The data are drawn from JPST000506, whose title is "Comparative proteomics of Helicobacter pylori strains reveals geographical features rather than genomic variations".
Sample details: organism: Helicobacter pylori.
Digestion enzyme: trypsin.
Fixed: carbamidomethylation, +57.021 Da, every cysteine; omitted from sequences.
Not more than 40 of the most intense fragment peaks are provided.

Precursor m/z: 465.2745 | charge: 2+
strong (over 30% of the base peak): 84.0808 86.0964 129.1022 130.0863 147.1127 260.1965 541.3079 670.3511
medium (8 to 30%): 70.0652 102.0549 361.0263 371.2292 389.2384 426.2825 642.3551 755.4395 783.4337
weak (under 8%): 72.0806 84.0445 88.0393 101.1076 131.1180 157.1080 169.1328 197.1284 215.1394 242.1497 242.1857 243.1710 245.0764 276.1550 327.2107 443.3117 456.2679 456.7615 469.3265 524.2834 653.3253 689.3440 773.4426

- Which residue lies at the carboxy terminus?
  Lysine (K).

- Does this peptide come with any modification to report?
  Modifications to report: none.

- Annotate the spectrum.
  147.11 [y_1], 260.20 [y_2], 389.24 [y_3], 773.44 [y_7], 327.21 [b_3], 426.28 [b_4], 541.31 [b_5], 670.35 [b_6], 783.43 [b_7], 129.10 [y_1-H2O], 130.09 [y_1-NH3], 242.19 [y_2-H2O], 243.17 [y_2-NH3], 371.23 [y_3-H2O], 524.28 [b_5-NH3], 653.33 [b_6-NH3], 642.36 [a_6], 755.44 [a_7], 456.27 [precursor-H2O 2+], 456.76 [precursor-NH3 2+], 245.08 [internal DE], 72.08 [Imm-V], 84.04 [Imm-E-H2O], 84.08 [Imm-K-NH3], 86.10 [Imm-L/I], 88.04 [Imm-D], 101.11 [Imm-K], 102.05 [Imm-E]

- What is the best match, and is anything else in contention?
    RVAVDELK (prob. 0.99)